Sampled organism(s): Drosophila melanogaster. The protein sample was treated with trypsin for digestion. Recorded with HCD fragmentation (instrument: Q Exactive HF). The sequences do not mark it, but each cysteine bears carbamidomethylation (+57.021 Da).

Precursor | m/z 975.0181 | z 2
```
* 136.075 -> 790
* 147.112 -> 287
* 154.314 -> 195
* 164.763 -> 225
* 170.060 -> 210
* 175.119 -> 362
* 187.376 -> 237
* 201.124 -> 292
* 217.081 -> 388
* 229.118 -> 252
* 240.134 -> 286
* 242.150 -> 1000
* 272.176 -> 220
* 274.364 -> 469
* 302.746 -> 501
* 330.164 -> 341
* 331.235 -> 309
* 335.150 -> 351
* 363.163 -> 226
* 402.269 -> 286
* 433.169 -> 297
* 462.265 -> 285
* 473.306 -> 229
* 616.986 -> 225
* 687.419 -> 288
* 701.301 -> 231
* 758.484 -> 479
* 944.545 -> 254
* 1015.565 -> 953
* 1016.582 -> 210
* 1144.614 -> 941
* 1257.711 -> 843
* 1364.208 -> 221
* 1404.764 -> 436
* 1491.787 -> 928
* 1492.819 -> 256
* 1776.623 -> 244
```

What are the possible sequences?
TDIQSFLEAEQTLAAALK
ID confidence: high, 99%
Lower-ranked matches: none

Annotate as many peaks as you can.
y1 = 147.112, DI-CO internal = 201.124, b2 = 217.081, DI internal = 229.118, IQ internal = 242.150, b3 = 330.164, y3 = 331.235, QSF internal = 363.163, y4 = 402.269, y5 = 473.306, y9 = 944.545, y10 = 1015.565, y11 = 1144.614, y13 = 1404.764, y14 = 1491.787

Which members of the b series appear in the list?
b2 and b3.